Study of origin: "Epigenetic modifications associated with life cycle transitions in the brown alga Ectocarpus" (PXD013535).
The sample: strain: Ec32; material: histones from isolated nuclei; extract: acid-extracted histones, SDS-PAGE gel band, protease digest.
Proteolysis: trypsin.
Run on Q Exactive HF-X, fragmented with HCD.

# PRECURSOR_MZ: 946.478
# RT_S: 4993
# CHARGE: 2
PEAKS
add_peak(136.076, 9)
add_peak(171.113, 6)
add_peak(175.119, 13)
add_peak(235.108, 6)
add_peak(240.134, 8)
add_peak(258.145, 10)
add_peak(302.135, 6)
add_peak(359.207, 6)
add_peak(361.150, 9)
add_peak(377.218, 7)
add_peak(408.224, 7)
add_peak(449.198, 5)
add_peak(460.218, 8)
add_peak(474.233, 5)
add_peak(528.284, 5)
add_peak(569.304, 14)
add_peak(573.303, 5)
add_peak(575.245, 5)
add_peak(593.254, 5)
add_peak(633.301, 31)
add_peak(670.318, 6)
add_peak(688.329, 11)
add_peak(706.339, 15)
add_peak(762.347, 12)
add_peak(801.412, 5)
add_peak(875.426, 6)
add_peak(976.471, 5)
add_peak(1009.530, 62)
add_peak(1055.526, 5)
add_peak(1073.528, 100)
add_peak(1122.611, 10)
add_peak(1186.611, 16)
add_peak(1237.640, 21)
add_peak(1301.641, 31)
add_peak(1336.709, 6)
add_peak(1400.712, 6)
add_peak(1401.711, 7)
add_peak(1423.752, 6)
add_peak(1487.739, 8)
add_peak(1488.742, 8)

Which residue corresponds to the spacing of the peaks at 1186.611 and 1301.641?
A residue mass of 115.027, that of aspartate (D), matches the observed gap of 115.030.

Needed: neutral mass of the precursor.
M = (m/z − 1.00728) × 2 = 1890.941 Da.

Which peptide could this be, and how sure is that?
IGSFSVDLPTLEPM[Oxidation]VDR
Conf.: very high, 99%
Not ruled out: nothing close

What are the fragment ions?
171.113  b2
175.119  y1
235.108  internal SF
240.134  b3-H2O
258.145  b3
302.135  internal SVD
474.233  b5-H2O
569.304  y5-CH4SO
573.303  b6-H2O
633.301  y5
688.329  b7-H2O
706.339  b7
762.347  y6
801.412  b8-H2O
875.426  y7
976.471  y8
1009.530  y9-CH4SO
1055.526  y9-H2O
1073.528  y9
1122.611  y10-CH4SO
1186.611  y10
1237.640  y11-CH4SO
1301.641  y11
1336.709  y12-CH4SO
1400.712  y12
1401.711  y12 M+1
1487.739  y13
1488.742  y13 M+1